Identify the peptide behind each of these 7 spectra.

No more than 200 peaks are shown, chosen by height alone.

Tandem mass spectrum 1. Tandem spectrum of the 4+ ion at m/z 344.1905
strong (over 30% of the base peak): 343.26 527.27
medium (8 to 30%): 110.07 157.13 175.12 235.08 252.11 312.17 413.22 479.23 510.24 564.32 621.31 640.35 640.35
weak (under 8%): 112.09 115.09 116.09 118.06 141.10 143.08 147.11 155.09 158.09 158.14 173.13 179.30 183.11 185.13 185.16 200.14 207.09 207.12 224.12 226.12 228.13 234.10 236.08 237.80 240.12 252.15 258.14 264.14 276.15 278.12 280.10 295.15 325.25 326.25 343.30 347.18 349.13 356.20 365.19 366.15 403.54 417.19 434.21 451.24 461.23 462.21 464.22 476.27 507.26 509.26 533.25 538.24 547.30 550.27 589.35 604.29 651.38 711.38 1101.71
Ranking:
* INHNIAALNTHR (confidence 99%)
Mods: none; Bond coverage: 9 of 11; Observed mass: 1372.733 Da
What each peak is: 175.12 = y1, 312.17 = y2, 413.22 = y3, 207.12 = y3++, 527.27 = y4, 264.14 = y4++, 640.35 = y5, 711.38 = y6, 356.20 = y6++, 237.80 = y6+++, 228.13 = b2, 365.19 = b3, 479.23 = b4, 240.12 = b4++, 158.09 = y1-NH3, 295.15 = y2-NH3, 509.26 = y4-H2O, 510.24 = y4-NH3, 347.18 = b3-H2O, 461.23 = b4-H2O, 462.21 = b4-NH3, 200.14 = a2, 451.24 = a4, 115.09 = int AA-CO, 143.08 = int AA, 157.13 = int IA-CO, 185.13 = int IA, 224.12 = int NH-CO, 252.11 = int NH, 366.15 = int NHN, 110.07 = immonium H, 112.09 = immonium R-NH3, 116.09 = int AA-CO M+1, 158.14 = int IA-CO M+1

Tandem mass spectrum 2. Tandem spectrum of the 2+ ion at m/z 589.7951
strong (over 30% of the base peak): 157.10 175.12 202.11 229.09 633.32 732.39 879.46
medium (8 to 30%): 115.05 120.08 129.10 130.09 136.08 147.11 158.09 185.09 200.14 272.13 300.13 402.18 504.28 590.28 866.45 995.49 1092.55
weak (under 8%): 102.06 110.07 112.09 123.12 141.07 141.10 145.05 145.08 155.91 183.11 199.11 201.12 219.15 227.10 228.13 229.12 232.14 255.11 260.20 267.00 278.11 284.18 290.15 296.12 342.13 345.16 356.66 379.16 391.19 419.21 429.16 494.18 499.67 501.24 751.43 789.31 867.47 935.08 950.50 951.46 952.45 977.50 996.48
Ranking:
* GGNAFVEITDR (confidence 99%)
Mods: none; Bond coverage: 9 of 10; Observed mass: 1177.576 Da
What each peak is: 175.12 = y1, 290.15 = y2, 391.19 = y3, 504.28 = y4, 633.32 = y5, 732.39 = y6, 879.46 = y7, 950.50 = y8, 115.05 = b2, 229.09 = b3, 300.13 = b4, 158.09 = y1-NH3, 272.13 = y2-H2O, 102.06 = immonium E, 112.09 = immonium R-NH3, 120.08 = immonium F

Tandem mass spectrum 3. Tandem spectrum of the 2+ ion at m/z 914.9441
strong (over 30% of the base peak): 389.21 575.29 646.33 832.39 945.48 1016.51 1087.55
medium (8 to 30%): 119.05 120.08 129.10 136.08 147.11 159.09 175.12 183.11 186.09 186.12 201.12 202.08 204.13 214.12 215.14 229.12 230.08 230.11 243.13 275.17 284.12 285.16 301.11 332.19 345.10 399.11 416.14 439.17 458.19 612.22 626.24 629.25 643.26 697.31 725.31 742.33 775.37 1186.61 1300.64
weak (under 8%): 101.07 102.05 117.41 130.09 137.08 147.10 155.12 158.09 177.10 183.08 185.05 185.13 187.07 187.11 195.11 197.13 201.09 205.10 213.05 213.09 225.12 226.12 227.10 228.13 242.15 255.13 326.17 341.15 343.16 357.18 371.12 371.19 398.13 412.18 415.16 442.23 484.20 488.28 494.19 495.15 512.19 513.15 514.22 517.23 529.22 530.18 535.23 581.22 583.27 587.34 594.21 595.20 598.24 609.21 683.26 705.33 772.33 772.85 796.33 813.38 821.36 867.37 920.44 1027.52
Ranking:
* IDNDANVAALGEAWGGAGK (confidence 99%)
Mods: none; Bond coverage: 17 of 18; Observed mass: 1827.874 Da
What each peak is: 147.11 = y1, 204.13 = y2, 275.17 = y3, 332.19 = y4, 389.21 = y5, 575.29 = y6, 646.33 = y7, 775.37 = y8, 832.39 = y9, 945.48 = y10, 1016.51 = y11, 1087.55 = y12, 1186.61 = y13, 1300.64 = y14, 229.12 = b2, 343.16 = b3, 458.19 = b4, 529.22 = b5, 643.26 = b6, 742.33 = b7, 813.38 = b8, 129.10 = y1-H2O, 130.09 = y1-NH3, 186.12 = y2-H2O, 187.11 = y2-NH3, 512.19 = b5-NH3, 626.24 = b6-NH3, 725.31 = b7-NH3, 796.33 = b8-NH3, 867.37 = b9-NH3, 201.12 = a2, 158.09 = int AN-CO, 183.08 = int EA-H2O, 185.13 = int AL, 186.09 = int AN, 187.07 = int DA, 201.09 = int EA, 202.08 = int DN-CO, 214.12 = int NV, 230.08 = int DN, 242.15 = int VAA, 285.16 = int ANV, 301.11 = int NDA, 345.10 = int DND, 371.19 = int ALGE, 415.16 = int NDAN, 416.14 = int DNDA, 102.05 = immonium E, 159.09 = immonium W

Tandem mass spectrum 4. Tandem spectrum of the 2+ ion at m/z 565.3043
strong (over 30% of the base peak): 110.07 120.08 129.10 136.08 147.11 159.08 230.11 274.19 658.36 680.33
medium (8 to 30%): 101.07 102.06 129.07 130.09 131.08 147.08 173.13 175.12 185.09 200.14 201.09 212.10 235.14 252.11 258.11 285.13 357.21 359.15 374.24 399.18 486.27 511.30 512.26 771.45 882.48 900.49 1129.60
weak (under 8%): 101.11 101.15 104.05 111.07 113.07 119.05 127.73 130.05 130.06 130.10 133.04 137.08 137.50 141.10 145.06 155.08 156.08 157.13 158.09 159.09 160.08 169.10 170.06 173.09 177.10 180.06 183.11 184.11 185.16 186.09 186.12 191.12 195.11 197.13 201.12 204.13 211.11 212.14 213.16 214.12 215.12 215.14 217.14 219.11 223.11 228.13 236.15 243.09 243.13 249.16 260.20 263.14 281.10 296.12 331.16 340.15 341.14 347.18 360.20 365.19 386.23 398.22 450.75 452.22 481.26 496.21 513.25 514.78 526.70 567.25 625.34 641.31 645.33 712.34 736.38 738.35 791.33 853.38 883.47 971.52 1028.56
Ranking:
* TGAEIFHNLK (confidence 99%)
Mods: none; Bond coverage: 9 of 9; Observed mass: 1128.594 Da
What each peak is: 147.11 = y1, 260.20 = y2, 374.24 = y3, 511.30 = y4, 658.36 = y5, 771.45 = y6, 386.23 = y6++, 900.49 = y7, 450.75 = y7++, 971.52 = y8, 486.27 = y8++, 1028.56 = y9, 514.78 = y9++, 159.08 = b2, 230.11 = b3, 359.15 = b4, 129.10 = y1-H2O, 130.09 = y1-NH3, 357.21 = y3-NH3, 882.48 = y7-H2O, 883.47 = y7-NH3, 212.10 = b3-H2O, 341.14 = b4-H2O, 738.35 = b7-H2O, 853.38 = b8-NH3, 131.08 = a2, 331.16 = a4, 101.07 = int GA-CO, 129.07 = int GA, 173.09 = int AE-CO, 200.14 = int NL-CO, 201.09 = int AE, 215.14 = int EI-CO, 228.13 = int NL, 243.13 = int EI, 252.11 = int HN, 258.11 = int GAE, 285.13 = int FH, 365.19 = int HNL, 398.22 = int IFH, 399.18 = int FHN, 512.26 = int IFHN, 101.11 = immonium K, 102.06 = immonium E, 110.07 = immonium H, 120.08 = immonium F, 111.07 = immonium H M+1, 160.08 = b2 M+1

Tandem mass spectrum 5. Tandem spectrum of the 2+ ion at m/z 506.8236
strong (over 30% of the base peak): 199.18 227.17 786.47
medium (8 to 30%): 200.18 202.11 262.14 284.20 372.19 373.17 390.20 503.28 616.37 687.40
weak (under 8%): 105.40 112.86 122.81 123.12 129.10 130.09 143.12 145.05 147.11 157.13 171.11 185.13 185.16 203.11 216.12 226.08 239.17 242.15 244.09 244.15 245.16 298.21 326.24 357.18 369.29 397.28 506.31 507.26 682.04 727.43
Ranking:
* LIVAIIQDK (confidence 99%)
Mods: none; Bond coverage: 7 of 8; Observed mass: 1011.633 Da
What each peak is: 147.11 = y1, 262.14 = y2, 390.20 = y3, 503.28 = y4, 616.37 = y5, 687.40 = y6, 786.47 = y7, 227.17 = b2, 326.24 = b3, 397.28 = b4, 129.10 = y1-H2O, 130.09 = y1-NH3, 372.19 = y3-H2O, 373.17 = y3-NH3, 199.18 = a2, 369.29 = a4, 143.12 = int VA-CO, 157.13 = int AI-CO, 171.11 = int VA, 185.13 = int AI, 242.15 = int IQ, 244.09 = int QD, 284.20 = int IVA, 298.21 = int AII, 357.18 = int IQD, 200.18 = a2 M+1

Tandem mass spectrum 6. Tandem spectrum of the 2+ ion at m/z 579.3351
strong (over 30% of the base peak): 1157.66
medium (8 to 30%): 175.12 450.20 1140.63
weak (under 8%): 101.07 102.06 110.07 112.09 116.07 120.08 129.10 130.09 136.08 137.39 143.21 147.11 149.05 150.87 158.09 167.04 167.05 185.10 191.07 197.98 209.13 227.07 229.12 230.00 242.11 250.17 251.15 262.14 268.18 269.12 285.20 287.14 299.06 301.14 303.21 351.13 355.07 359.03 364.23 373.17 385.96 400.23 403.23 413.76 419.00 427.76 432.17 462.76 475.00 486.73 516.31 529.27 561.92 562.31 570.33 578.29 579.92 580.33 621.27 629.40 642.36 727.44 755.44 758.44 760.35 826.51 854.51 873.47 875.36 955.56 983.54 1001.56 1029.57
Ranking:
* KRLDELVER (confidence 90%)
* KRDLELVER (confidence 10%)
Mods: none; Bond coverage: 6 of 8; Observed mass: 1156.656 Da
What each peak is (top candidate): 175.12 = y1, 403.23 = y3, 516.31 = y4, 873.47 = y7, 1029.57 = y8, 285.20 = b2, 642.36 = b5, 755.44 = b6, 854.51 = b7, 427.76 = b7++, 983.54 = b8, 158.09 = y1-NH3, 287.14 = y2-NH3, 268.18 = b2-NH3, 727.44 = a6, 826.51 = a7, 955.56 = a8, 570.33 = precursor-H2O++, 1157.66 = precursor, 102.06 = immonium E, 112.09 = immonium R-NH3

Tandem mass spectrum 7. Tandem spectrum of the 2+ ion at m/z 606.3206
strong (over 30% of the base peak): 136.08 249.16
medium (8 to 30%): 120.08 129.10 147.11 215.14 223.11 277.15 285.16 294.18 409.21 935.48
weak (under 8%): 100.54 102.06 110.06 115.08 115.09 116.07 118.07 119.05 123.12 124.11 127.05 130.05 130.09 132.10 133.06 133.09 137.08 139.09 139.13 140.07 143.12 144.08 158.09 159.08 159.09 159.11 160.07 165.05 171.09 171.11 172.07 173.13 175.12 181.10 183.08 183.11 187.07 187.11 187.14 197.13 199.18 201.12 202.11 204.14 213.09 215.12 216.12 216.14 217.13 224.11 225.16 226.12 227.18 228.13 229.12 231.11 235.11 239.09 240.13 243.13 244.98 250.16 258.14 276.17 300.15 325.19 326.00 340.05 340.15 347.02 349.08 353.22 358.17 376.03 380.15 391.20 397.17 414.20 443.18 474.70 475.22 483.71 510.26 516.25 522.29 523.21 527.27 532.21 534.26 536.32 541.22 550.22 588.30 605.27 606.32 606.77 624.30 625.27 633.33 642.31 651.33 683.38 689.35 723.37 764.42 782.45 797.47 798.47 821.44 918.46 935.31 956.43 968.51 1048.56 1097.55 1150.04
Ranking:
* YLNGLEIDFK (confidence 99%)
Mods: none; Bond coverage: 9 of 9; Observed mass: 1210.627 Da
What each peak is: 147.11 = y1, 294.18 = y2, 409.21 = y3, 522.29 = y4, 651.33 = y5, 764.42 = y6, 821.44 = y7, 935.48 = y8, 1048.56 = y9, 277.15 = b2, 391.20 = b3, 918.46 = b8, 129.10 = y1-H2O, 130.09 = y1-NH3, 276.17 = y2-H2O, 633.33 = y5-H2O, 249.16 = a2, 143.12 = int GL-CO, 144.08 = int NG-CO, 171.11 = int GL, 172.07 = int NG, 201.12 = int ID-CO, 215.14 = int LE-CO, 228.13 = int LN, 229.12 = int ID, 243.13 = int LE, 285.16 = int LNG, 300.15 = int GLE, 414.20 = int NGLE, 102.06 = immonium E, 120.08 = immonium F, 136.08 = immonium Y, 137.08 = immonium Y M+1, 216.14 = int LE-CO M+1, 250.16 = a2 M+1

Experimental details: Proteins were subjected to digestion with trypsin. The measurements were made on Q Exactive. Fragments with a clear isotope pattern were recalculated as singly charged ions.